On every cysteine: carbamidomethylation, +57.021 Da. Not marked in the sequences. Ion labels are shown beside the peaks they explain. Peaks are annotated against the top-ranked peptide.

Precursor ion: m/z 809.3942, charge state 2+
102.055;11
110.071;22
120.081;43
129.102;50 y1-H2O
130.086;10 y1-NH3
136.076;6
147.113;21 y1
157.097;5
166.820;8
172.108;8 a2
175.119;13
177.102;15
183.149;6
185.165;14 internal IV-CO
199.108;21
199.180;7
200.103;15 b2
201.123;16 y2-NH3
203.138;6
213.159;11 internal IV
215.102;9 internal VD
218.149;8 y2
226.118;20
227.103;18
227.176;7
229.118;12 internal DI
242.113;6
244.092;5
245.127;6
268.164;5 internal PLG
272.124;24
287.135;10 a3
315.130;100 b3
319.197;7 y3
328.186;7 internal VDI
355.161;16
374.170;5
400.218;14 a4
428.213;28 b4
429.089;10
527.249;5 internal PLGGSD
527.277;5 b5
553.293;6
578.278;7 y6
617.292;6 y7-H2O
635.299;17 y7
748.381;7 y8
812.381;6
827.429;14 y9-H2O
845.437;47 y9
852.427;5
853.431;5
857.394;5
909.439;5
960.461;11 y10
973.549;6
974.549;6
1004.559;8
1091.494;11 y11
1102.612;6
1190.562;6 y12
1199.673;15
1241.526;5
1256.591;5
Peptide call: [Carbamyl]-GVDIVMDPLGGSDTAK
Conf.: 99%
Other possibilities: none found
Modifications: carbamylation on the N-terminus | Elemental formula: C67H112N18O26S | Calculated monoisotopic mass: 1616.7716 Da | Precursor error: +1.4 ppm | Share of listed intensity explained: 57% | Bonds covered: 12 of 15

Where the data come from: The sample analysed here came from Homo sapiens. Experimental condition: clinical group: histologically normal; time: adult; material: CD4+ T cells; extract: basic reversed-phase peptide fractionation; method: basic reversed-phase fractionation, LTQ Orbitrap Velos; fraction: 04. For digestion, trypsin was used. Spectra were acquired by HCD fragmentation.